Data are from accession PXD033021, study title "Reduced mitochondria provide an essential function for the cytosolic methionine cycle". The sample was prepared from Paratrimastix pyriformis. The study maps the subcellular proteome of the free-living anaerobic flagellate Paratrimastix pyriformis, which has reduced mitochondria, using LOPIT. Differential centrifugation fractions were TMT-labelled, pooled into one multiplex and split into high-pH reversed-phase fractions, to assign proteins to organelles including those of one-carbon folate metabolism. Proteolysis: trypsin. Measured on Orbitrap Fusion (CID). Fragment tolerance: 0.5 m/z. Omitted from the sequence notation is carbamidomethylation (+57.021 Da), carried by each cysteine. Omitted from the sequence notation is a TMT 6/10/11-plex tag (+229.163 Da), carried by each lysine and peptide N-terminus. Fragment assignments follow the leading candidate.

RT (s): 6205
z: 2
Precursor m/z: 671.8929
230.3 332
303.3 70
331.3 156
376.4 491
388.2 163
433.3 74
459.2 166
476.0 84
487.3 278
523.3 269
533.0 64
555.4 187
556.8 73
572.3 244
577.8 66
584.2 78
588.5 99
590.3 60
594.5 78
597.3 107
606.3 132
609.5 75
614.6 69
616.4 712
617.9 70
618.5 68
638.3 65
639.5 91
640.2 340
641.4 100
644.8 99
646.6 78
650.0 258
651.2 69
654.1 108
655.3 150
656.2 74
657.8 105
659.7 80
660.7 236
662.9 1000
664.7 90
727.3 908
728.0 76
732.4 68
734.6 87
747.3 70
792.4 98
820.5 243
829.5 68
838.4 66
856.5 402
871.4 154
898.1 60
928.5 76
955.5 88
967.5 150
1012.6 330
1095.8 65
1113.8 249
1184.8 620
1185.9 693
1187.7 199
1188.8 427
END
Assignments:
376.4,y(1) +K
523.3,y(2) +F
727.3,y(4) +GF
856.5,y(5) +E
955.5,y(6) +V
1012.6,y(7) +G
331.3,b(1) +T
388.2,b(2) +G
487.3,b(3) +V
616.4,b(4) +E
820.5,b(6) +GF
967.5,b(7) +F
655.3,b(5)-18
303.3,a(1)
662.9,precursor-18^2+
656.2,b(5)-18 iso1
Proposed sequence: TGVEGFFK [99%]
Modified residues: only the fixed ones
Molecular formula: C58[13C]8H101N11[15N]2O16
Calculated monoisotopic mass: 1341.7698 Da